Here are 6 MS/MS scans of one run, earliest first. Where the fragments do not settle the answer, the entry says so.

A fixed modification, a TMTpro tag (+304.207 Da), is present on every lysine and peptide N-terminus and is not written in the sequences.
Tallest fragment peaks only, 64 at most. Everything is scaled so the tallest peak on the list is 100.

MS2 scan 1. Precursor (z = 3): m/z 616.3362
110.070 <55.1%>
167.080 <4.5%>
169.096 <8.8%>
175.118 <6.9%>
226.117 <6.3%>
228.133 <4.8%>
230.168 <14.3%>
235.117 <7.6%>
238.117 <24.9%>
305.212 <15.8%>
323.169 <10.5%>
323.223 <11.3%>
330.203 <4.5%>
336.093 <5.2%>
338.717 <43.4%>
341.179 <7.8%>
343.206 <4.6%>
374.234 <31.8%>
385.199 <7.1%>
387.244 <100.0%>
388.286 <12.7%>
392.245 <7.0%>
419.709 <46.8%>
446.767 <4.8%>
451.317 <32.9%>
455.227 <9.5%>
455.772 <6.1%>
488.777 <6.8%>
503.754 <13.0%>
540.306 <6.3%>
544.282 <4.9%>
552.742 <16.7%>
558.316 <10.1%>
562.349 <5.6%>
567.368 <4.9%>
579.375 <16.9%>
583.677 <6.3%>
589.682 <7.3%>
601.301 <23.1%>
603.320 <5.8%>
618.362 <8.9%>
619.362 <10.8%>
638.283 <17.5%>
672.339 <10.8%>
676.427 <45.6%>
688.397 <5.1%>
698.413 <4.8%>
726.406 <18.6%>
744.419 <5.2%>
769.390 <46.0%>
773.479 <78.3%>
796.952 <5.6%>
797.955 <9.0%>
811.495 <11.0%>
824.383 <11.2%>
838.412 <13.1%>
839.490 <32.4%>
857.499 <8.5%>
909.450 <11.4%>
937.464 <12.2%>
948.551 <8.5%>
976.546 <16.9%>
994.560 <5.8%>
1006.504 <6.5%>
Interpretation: S(+79.97)PSPALHPPQK
Probability: 90%
Other contenders: SPS(+79.97)PALHPPQK (10%)
These differ only in where the modification sits.
Elemental formula: C68[13C]14H134N17[15N]4O24P; Calculated mass: 1845.9999 Da; Residues the ladder does not order: P2-A5
Explained peaks for the first candidate:
110.070 <55.1%> [Imm-H]
167.080 <4.5%> [unassigned]
169.096 <8.8%> [internal PA]
175.118 <6.9%> [unassigned]
226.117 <6.3%> [internal PQ]
228.133 <4.8%> [unassigned]
230.168 <14.3%> [unassigned]
235.117 <7.6%> [internal HP]
238.117 <24.9%> [unassigned]
305.212 <15.8%> [intact tag]
323.169 <10.5%> [internal PPQ]
323.223 <11.3%> [unassigned]
330.203 <4.5%> [y3-NH3++]
336.093 <5.2%> [unassigned]
338.717 <43.4%> [y3++]
341.179 <7.8%> [unassigned]
343.206 <4.6%> [unassigned]
374.234 <31.8%> [unassigned]
385.199 <7.1%> [unassigned]
387.244 <100.0%> [y4++]
388.286 <12.7%> [unassigned]
392.245 <7.0%> [unassigned]
419.709 <46.8%> [unassigned]
446.767 <4.8%> [unassigned]
451.317 <32.9%> [y1]
455.227 <9.5%> [unassigned]
455.772 <6.1%> [y5++]
488.777 <6.8%> [b7-H3PO4++]
503.754 <13.0%> [unassigned]
540.306 <6.3%> [unassigned]
544.282 <4.9%> [unassigned]
552.742 <16.7%> [unassigned]
558.316 <10.1%> [b3-H3PO4]
562.349 <5.6%> [y2-NH3]
567.368 <4.9%> [unassigned]
579.375 <16.9%> [y2]
583.677 <6.3%> [p-H3PO4+++]
589.682 <7.3%> [unassigned]
601.301 <23.1%> [unassigned]
603.320 <5.8%> [internal PSPALH]
618.362 <8.9%> [unassigned]
619.362 <10.8%> [unassigned]
638.283 <17.5%> [b3-H2O]
672.339 <10.8%> [unassigned]
676.427 <45.6%> [y3]
688.397 <5.1%> [y10++]
698.413 <4.8%> [unassigned]
726.406 <18.6%> [b5-H3PO4]
744.419 <5.2%> [unassigned]
769.390 <46.0%> [unassigned]
773.479 <78.3%> [y4]
796.952 <5.6%> [unassigned]
797.955 <9.0%> [unassigned]
811.495 <11.0%> [unassigned]
824.383 <11.2%> [b5]
838.412 <13.1%> [unassigned]
839.490 <32.4%> [b6-H3PO4]
857.499 <8.5%> [unassigned]
909.450 <11.4%> [unassigned]
937.464 <12.2%> [b6]
948.551 <8.5%> [unassigned]
976.546 <16.9%> [b7-H3PO4]
994.560 <5.8%> [unassigned]
1006.504 <6.5%> [unassigned]

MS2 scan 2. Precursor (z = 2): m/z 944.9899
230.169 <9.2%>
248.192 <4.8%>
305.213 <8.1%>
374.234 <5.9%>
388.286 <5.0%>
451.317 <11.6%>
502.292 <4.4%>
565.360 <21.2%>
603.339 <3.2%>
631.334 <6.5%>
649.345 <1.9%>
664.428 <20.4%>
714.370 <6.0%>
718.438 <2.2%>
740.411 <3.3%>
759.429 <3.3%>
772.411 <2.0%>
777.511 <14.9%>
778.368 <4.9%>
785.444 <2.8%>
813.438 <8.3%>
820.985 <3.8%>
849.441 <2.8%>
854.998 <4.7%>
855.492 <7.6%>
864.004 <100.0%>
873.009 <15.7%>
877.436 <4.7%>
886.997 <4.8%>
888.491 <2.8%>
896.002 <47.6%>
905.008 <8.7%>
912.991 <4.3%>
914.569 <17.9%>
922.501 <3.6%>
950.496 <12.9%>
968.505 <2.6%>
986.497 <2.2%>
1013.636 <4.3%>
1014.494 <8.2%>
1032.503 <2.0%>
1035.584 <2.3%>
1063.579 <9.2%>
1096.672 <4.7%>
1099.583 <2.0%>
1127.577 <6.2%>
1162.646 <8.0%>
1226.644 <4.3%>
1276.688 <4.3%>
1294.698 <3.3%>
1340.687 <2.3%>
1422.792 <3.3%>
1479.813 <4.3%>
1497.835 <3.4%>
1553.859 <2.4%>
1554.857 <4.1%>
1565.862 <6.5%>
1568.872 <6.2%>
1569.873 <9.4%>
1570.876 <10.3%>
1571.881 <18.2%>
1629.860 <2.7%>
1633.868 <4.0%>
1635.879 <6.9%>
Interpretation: S(+79.97)QEM(+15.99)VHLVNK
Probability: 98%
Elemental formula: C66[13C]14H136N17[15N]4O26PS; Calculated mass: 1887.9775 Da; Residues the ladder does not order: S1-M4
Explained peaks:
230.169 <9.2%> [unassigned]
248.192 <4.8%> [unassigned]
305.213 <8.1%> [intact tag]
374.234 <5.9%> [unassigned]
388.286 <5.0%> [unassigned]
451.317 <11.6%> [y1]
502.292 <4.4%> [b2-H3PO4]
565.360 <21.2%> [y2]
603.339 <3.2%> [unassigned]
631.334 <6.5%> [b3-H3PO4]
649.345 <1.9%> [unassigned]
664.428 <20.4%> [y3]
714.370 <6.0%> [unassigned]
718.438 <2.2%> [unassigned]
740.411 <3.3%> [unassigned]
759.429 <3.3%> [unassigned]
772.411 <2.0%> [unassigned]
777.511 <14.9%> [y4]
778.368 <4.9%> [b4-H3PO4]
785.444 <2.8%> [unassigned]
813.438 <8.3%> [unassigned]
820.985 <3.8%> [unassigned]
849.441 <2.8%> [unassigned]
854.998 <4.7%> [unassigned]
855.492 <7.6%> [unassigned]
864.004 <100.0%> [unassigned]
873.009 <15.7%> [unassigned]
877.436 <4.7%> [b5-H3PO4]
886.997 <4.8%> [unassigned]
888.491 <2.8%> [unassigned]
896.002 <47.6%> [p-H3PO4++]
905.008 <8.7%> [unassigned]
912.991 <4.3%> [p-CH4SO++]
914.569 <17.9%> [y5]
922.501 <3.6%> [unassigned]
950.496 <12.9%> [unassigned]
968.505 <2.6%> [unassigned]
986.497 <2.2%> [unassigned]
1013.636 <4.3%> [y6]
1014.494 <8.2%> [b6-H3PO4]
1032.503 <2.0%> [unassigned]
1035.584 <2.3%> [unassigned]
1063.579 <9.2%> [unassigned]
1096.672 <4.7%> [y7-CH4SO]
1099.583 <2.0%> [unassigned]
1127.577 <6.2%> [b7-H3PO4]
1162.646 <8.0%> [unassigned]
1226.644 <4.3%> [b8-H3PO4]
1276.688 <4.3%> [unassigned]
1294.698 <3.3%> [unassigned]
1340.687 <2.3%> [b9-H3PO4]
1422.792 <3.3%> [unassigned]
1479.813 <4.3%> [unassigned]
1497.835 <3.4%> [unassigned]
1553.859 <2.4%> [unassigned]
1554.857 <4.1%> [unassigned]
1565.862 <6.5%> [unassigned]
1568.872 <6.2%> [unassigned]
1569.873 <9.4%> [unassigned]
1570.876 <10.3%> [unassigned]
1571.881 <18.2%> [unassigned]
1629.860 <2.7%> [unassigned]
1633.868 <4.0%> [unassigned]
1635.879 <6.9%> [unassigned]

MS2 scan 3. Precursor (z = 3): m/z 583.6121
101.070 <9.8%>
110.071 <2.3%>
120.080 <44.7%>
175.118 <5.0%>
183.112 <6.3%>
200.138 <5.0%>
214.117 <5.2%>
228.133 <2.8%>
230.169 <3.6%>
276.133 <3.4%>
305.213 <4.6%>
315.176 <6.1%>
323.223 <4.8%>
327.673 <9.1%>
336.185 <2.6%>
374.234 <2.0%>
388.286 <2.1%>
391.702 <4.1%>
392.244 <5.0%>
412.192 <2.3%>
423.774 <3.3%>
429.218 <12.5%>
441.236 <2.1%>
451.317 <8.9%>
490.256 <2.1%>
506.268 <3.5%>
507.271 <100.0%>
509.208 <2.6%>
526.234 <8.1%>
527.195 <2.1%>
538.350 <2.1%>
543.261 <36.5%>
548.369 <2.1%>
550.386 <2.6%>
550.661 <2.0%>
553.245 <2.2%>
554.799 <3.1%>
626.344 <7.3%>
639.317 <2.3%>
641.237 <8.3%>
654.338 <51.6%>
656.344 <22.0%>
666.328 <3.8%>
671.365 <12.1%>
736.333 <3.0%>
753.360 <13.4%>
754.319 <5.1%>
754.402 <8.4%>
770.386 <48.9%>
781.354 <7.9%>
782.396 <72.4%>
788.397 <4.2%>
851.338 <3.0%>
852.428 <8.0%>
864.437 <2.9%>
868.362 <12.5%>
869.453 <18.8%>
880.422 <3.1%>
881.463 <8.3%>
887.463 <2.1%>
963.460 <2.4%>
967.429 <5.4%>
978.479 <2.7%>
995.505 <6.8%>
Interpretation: SDFQVNLNNAS(+79.97)R
Probability: 95%
Elemental formula: C64[13C]7H115N20[15N]2O27P; Calculated mass: 1747.8215 Da; Residues the ladder does not order: N9-S11
Explained peaks:
101.070 <9.8%> [Imm-Q]
110.071 <2.3%> [unassigned]
120.080 <44.7%> [Imm-F]
175.118 <5.0%> [y1]
183.112 <6.3%> [unassigned]
200.138 <5.0%> [internal QV-CO]
214.117 <5.2%> [internal VN]
228.133 <2.8%> [internal QV]
230.169 <3.6%> [unassigned]
276.133 <3.4%> [internal FQ]
305.213 <4.6%> [intact tag]
315.176 <6.1%> [y3-H3PO4]
323.223 <4.8%> [unassigned]
327.673 <9.1%> [unassigned]
336.185 <2.6%> [unassigned]
374.234 <2.0%> [unassigned]
388.286 <2.1%> [unassigned]
391.702 <4.1%> [unassigned]
392.244 <5.0%> [b1]
412.192 <2.3%> [unassigned]
423.774 <3.3%> [unassigned]
429.218 <12.5%> [y4-H3PO4]
441.236 <2.1%> [unassigned]
451.317 <8.9%> [unassigned]
490.256 <2.1%> [unassigned]
506.268 <3.5%> [unassigned]
507.271 <100.0%> [b2]
509.208 <2.6%> [unassigned]
526.234 <8.1%> [unassigned]
527.195 <2.1%> [y4]
538.350 <2.1%> [unassigned]
543.261 <36.5%> [y5-H3PO4]
548.369 <2.1%> [unassigned]
550.386 <2.6%> [unassigned]
550.661 <2.0%> [unassigned]
553.245 <2.2%> [unassigned]
554.799 <3.1%> [unassigned]
626.344 <7.3%> [a3]
639.317 <2.3%> [unassigned]
641.237 <8.3%> [y5]
654.338 <51.6%> [b3]
656.344 <22.0%> [y6-H3PO4]
666.328 <3.8%> [unassigned]
671.365 <12.1%> [unassigned]
736.333 <3.0%> [unassigned]
753.360 <13.4%> [unassigned]
754.319 <5.1%> [y6]
754.402 <8.4%> [a4]
770.386 <48.9%> [y7-H3PO4]
781.354 <7.9%> [unassigned]
782.396 <72.4%> [b4]
788.397 <4.2%> [unassigned]
851.338 <3.0%> [y7-NH3]
852.428 <8.0%> [unassigned]
864.437 <2.9%> [b5-NH3]
868.362 <12.5%> [y7]
869.453 <18.8%> [y8-H3PO4]
880.422 <3.1%> [unassigned]
881.463 <8.3%> [b5]
887.463 <2.1%> [unassigned]
963.460 <2.4%> [unassigned]
967.429 <5.4%> [y8]
978.479 <2.7%> [b6-NH3]
995.505 <6.8%> [b6]

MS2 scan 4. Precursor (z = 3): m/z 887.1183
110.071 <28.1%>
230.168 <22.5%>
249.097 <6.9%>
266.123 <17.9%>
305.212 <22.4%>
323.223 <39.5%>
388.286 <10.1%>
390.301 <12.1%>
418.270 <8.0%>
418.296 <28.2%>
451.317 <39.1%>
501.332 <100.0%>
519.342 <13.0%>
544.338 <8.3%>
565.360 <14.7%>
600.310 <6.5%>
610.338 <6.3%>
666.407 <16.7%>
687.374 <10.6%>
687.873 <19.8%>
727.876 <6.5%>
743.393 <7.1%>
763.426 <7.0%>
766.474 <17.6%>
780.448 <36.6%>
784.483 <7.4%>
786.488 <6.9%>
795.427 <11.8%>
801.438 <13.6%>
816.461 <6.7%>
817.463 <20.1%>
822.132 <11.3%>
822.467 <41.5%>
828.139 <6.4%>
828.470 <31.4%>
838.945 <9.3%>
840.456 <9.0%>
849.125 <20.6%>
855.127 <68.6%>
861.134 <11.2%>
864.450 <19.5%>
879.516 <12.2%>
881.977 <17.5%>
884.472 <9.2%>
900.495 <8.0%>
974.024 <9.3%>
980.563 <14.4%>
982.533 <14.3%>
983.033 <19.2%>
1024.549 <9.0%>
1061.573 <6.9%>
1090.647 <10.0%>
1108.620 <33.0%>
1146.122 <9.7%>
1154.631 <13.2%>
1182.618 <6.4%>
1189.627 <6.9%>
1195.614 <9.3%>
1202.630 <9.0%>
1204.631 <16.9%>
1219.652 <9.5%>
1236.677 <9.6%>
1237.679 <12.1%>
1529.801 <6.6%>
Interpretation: LT(+79.97)PVS(+79.97)PVQHQGATVNTNK
Probability: 70%
Other contenders: other (30%)
Explained peaks:
110.071 <28.1%> [Imm-H]
230.168 <22.5%> [unassigned]
249.097 <6.9%> [unassigned]
266.123 <17.9%> [unassigned]
305.212 <22.4%> [intact tag]
323.223 <39.5%> [unassigned]
388.286 <10.1%> [unassigned]
390.301 <12.1%> [a1]
418.270 <8.0%> [unassigned]
418.296 <28.2%> [b1]
451.317 <39.1%> [y1]
501.332 <100.0%> [b2-H3PO4]
519.342 <13.0%> [unassigned]
544.338 <8.3%> [unassigned]
565.360 <14.7%> [y2]
600.310 <6.5%> [unassigned]
610.338 <6.3%> [unassigned]
666.407 <16.7%> [y3]
687.374 <10.6%> [y10++]
687.873 <19.8%> [unassigned]
727.876 <6.5%> [unassigned]
743.393 <7.1%> [unassigned]
763.426 <7.0%> [y4-NH3]
766.474 <17.6%> [unassigned]
780.448 <36.6%> [y4]
784.483 <7.4%> [unassigned]
786.488 <6.9%> [unassigned]
795.427 <11.8%> [b4]
801.438 <13.6%> [unassigned]
816.461 <6.7%> [unassigned]
817.463 <20.1%> [unassigned]
822.132 <11.3%> [unassigned]
822.467 <41.5%> [unassigned]
828.139 <6.4%> [unassigned]
828.470 <31.4%> [unassigned]
838.945 <9.3%> [unassigned]
840.456 <9.0%> [y13-H2O++]
849.125 <20.6%> [unassigned]
855.127 <68.6%> [unassigned]
861.134 <11.2%> [unassigned]
864.450 <19.5%> [b5-H3PO4]
879.516 <12.2%> [y5]
881.977 <17.5%> [unassigned]
884.472 <9.2%> [unassigned]
900.495 <8.0%> [unassigned]
974.024 <9.3%> [unassigned]
980.563 <14.4%> [y6]
982.533 <14.3%> [unassigned]
983.033 <19.2%> [unassigned]
1024.549 <9.0%> [unassigned]
1061.573 <6.9%> [unassigned]
1090.647 <10.0%> [unassigned]
1108.620 <33.0%> [y8]
1146.122 <9.7%> [unassigned]
1154.631 <13.2%> [unassigned]
1182.618 <6.4%> [unassigned]
1189.627 <6.9%> [unassigned]
1195.614 <9.3%> [unassigned]
1202.630 <9.0%> [unassigned]
1204.631 <16.9%> [unassigned]
1219.652 <9.5%> [y9-NH3]
1236.677 <9.6%> [y9]
1237.679 <12.1%> [y9 isotope]
1529.801 <6.6%> [unassigned]

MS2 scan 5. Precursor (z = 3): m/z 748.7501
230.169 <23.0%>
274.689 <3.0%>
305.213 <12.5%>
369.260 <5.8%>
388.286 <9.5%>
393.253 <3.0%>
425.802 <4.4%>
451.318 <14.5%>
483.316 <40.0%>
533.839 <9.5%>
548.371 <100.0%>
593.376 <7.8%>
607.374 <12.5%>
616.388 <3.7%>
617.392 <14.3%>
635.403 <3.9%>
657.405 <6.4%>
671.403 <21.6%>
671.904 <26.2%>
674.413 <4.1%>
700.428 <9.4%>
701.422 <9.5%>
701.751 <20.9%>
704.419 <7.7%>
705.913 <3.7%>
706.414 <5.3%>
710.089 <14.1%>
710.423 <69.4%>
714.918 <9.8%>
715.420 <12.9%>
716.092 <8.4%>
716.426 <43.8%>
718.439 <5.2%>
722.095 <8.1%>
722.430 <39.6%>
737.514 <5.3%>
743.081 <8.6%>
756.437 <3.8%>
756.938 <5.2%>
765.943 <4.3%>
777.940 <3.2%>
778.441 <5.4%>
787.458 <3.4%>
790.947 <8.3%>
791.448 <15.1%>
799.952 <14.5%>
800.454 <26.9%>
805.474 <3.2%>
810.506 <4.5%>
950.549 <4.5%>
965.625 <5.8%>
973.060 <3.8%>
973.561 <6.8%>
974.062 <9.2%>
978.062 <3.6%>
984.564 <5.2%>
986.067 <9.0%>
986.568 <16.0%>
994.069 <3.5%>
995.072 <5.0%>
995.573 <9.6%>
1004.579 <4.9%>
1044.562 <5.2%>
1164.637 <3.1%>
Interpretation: KLDTFQST(+79.97)SPK
Probability: 45%
Other contenders: KLDTFQSTS(+79.97)PK (35%); KLDTFQS(+79.97)TSPK (15%)
These differ only in where the modification sits.
Explained peaks for the first candidate:
230.169 <23.0%> [unassigned]
274.689 <3.0%> [y2++]
305.213 <12.5%> [intact tag]
369.260 <5.8%> [b1++]
388.286 <9.5%> [unassigned]
393.253 <3.0%> [unassigned]
425.802 <4.4%> [b2++]
451.318 <14.5%> [y1]
483.316 <40.0%> [b3++]
533.839 <9.5%> [b4++]
548.371 <100.0%> [y2]
593.376 <7.8%> [unassigned]
607.374 <12.5%> [b5++]
616.388 <3.7%> [unassigned]
617.392 <14.3%> [y3-H2O]
635.403 <3.9%> [y3]
657.405 <6.4%> [unassigned]
671.403 <21.6%> [b6++]
671.904 <26.2%> [b6++ isotope]
674.413 <4.1%> [unassigned]
700.428 <9.4%> [unassigned]
701.422 <9.5%> [unassigned]
701.751 <20.9%> [unassigned]
704.419 <7.7%> [unassigned]
705.913 <3.7%> [b7-H2O++]
706.414 <5.3%> [b7-H2O++ isotope]
710.089 <14.1%> [unassigned]
710.423 <69.4%> [unassigned]
714.918 <9.8%> [b7++]
715.420 <12.9%> [b7++ isotope]
716.092 <8.4%> [p-H3PO4+++]
716.426 <43.8%> [unassigned]
718.439 <5.2%> [y4-H3PO4]
722.095 <8.1%> [unassigned]
722.430 <39.6%> [unassigned]
737.514 <5.3%> [b1]
743.081 <8.6%> [p-NH3+++]
756.437 <3.8%> [b8-H3PO4++]
756.938 <5.2%> [b8-H3PO4++ isotope]
765.943 <4.3%> [unassigned]
777.940 <3.2%> [unassigned]
778.441 <5.4%> [unassigned]
787.458 <3.4%> [unassigned]
790.947 <8.3%> [unassigned]
791.448 <15.1%> [unassigned]
799.952 <14.5%> [b9-H3PO4++]
800.454 <26.9%> [b9-H3PO4++ isotope]
805.474 <3.2%> [y5-H3PO4]
810.506 <4.5%> [unassigned]
950.549 <4.5%> [unassigned]
965.625 <5.8%> [b3]
973.060 <3.8%> [unassigned]
973.561 <6.8%> [unassigned]
974.062 <9.2%> [unassigned]
978.062 <3.6%> [unassigned]
984.564 <5.2%> [unassigned]
986.067 <9.0%> [unassigned]
986.568 <16.0%> [unassigned]
994.069 <3.5%> [unassigned]
995.072 <5.0%> [unassigned]
995.573 <9.6%> [unassigned]
1004.579 <4.9%> [unassigned]
1044.562 <5.2%> [unassigned]
1164.637 <3.1%> [unassigned]

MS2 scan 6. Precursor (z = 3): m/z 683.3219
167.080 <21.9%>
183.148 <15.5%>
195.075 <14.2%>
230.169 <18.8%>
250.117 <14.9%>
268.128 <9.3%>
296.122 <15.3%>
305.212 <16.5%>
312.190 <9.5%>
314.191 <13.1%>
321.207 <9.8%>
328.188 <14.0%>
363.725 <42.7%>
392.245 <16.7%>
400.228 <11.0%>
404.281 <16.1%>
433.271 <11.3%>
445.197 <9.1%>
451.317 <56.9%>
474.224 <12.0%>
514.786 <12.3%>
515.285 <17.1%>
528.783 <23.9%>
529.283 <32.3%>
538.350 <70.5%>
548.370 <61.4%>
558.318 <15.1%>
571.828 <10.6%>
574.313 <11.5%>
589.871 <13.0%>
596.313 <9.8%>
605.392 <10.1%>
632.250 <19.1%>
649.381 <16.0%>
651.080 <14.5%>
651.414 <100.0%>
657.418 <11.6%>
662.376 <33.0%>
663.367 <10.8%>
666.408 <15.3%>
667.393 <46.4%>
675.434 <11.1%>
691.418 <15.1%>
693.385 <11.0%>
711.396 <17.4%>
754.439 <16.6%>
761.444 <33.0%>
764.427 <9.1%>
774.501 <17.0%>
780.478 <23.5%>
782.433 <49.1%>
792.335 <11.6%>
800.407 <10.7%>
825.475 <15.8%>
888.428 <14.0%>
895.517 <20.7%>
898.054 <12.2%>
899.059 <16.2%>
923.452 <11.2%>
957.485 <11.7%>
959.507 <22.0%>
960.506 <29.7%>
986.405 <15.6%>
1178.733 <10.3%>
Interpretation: VYGSAIPS(+79.97)PPQS(+79.97)PQR
Probability: 75%
Other contenders: other (25%)
Explained peaks:
167.080 <21.9%> [unassigned]
183.148 <15.5%> [unassigned]
195.075 <14.2%> [unassigned]
230.169 <18.8%> [unassigned]
250.117 <14.9%> [unassigned]
268.128 <9.3%> [unassigned]
296.122 <15.3%> [unassigned]
305.212 <16.5%> [intact tag]
312.190 <9.5%> [unassigned]
314.191 <13.1%> [unassigned]
321.207 <9.8%> [unassigned]
328.188 <14.0%> [unassigned]
363.725 <42.7%> [unassigned]
392.245 <16.7%> [unassigned]
400.228 <11.0%> [y3]
404.281 <16.1%> [b1]
433.271 <11.3%> [unassigned]
445.197 <9.1%> [y7++]
451.317 <56.9%> [unassigned]
474.224 <12.0%> [unassigned]
514.786 <12.3%> [unassigned]
515.285 <17.1%> [unassigned]
528.783 <23.9%> [unassigned]
529.283 <32.3%> [unassigned]
538.350 <70.5%> [unassigned]
548.370 <61.4%> [unassigned]
558.318 <15.1%> [unassigned]
571.828 <10.6%> [unassigned]
574.313 <11.5%> [unassigned]
589.871 <13.0%> [unassigned]
596.313 <9.8%> [unassigned]
605.392 <10.1%> [unassigned]
632.250 <19.1%> [unassigned]
649.381 <16.0%> [unassigned]
651.080 <14.5%> [unassigned]
651.414 <100.0%> [unassigned]
657.418 <11.6%> [unassigned]
662.376 <33.0%> [unassigned]
663.367 <10.8%> [unassigned]
666.408 <15.3%> [unassigned]
667.393 <46.4%> [unassigned]
675.434 <11.1%> [unassigned]
691.418 <15.1%> [unassigned]
693.385 <11.0%> [b4-H2O]
711.396 <17.4%> [b4]
754.439 <16.6%> [a5]
761.444 <33.0%> [unassigned]
764.427 <9.1%> [b5-H2O]
774.501 <17.0%> [unassigned]
780.478 <23.5%> [unassigned]
782.433 <49.1%> [b5]
792.335 <11.6%> [y6]
800.407 <10.7%> [unassigned]
825.475 <15.8%> [unassigned]
888.428 <14.0%> [unassigned]
895.517 <20.7%> [b6]
898.054 <12.2%> [unassigned]
899.059 <16.2%> [unassigned]
923.452 <11.2%> [unassigned]
957.485 <11.7%> [unassigned]
959.507 <22.0%> [unassigned]
960.506 <29.7%> [unassigned]
986.405 <15.6%> [unassigned]
1178.733 <10.3%> [unassigned]

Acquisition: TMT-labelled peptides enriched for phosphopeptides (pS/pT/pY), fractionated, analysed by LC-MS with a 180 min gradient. Peptides were produced with trypsin as the protease. Fragmentation was done with HCD.